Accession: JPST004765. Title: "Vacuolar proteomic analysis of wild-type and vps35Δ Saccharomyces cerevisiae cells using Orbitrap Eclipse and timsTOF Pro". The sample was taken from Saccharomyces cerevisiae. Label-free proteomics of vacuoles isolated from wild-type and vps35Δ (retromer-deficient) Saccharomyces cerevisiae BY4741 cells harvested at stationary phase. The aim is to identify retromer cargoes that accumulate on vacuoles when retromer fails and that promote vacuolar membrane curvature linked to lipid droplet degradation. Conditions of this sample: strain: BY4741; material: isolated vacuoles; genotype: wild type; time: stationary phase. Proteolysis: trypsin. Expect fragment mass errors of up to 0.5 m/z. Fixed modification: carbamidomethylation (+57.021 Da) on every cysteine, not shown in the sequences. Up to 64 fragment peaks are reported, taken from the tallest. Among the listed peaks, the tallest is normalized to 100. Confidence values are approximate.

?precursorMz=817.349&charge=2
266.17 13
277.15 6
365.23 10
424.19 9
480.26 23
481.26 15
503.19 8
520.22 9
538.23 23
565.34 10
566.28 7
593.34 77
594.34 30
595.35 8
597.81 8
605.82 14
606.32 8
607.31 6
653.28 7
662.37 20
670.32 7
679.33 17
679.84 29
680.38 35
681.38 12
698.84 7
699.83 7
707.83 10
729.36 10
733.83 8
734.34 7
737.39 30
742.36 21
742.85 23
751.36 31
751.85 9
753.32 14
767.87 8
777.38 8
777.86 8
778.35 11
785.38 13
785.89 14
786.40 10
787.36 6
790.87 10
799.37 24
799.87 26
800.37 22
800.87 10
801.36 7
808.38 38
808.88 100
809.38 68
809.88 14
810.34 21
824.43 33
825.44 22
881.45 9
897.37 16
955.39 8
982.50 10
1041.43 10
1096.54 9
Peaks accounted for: 277.15: y3; 424.19: y4; 538.23: y5; 753.32: y7; 810.34: y8; 897.37: y9; 1041.43: y11; 266.17: b2; 365.23: b3; 480.26: b4; 593.34: b5; 680.38: b6; 737.39: b7; 824.43: b8; 881.45: b9; 982.50: b10; 1096.54: b11; 751.36: b15^2; 520.22: y5-18; 662.37: b6-18; 670.32: b13-18^2; 698.84: b14-18^2; 565.34: a5; 808.38: precursor-18^2; 594.34: b5 M+1; 681.38: b6 M+1; 825.44: b8 M+1
Call: HQVDLSGSGTNNM[Oxidation]GSN (99%)
Chemical formula: C62H100N22O28S | Calculated monoisotopic mass: 1632.6798 Da | Protein match: GTP-binding protein YPT32/YPT11 (YPT32, P51996) | Taxon: Saccharomyces cerevisiae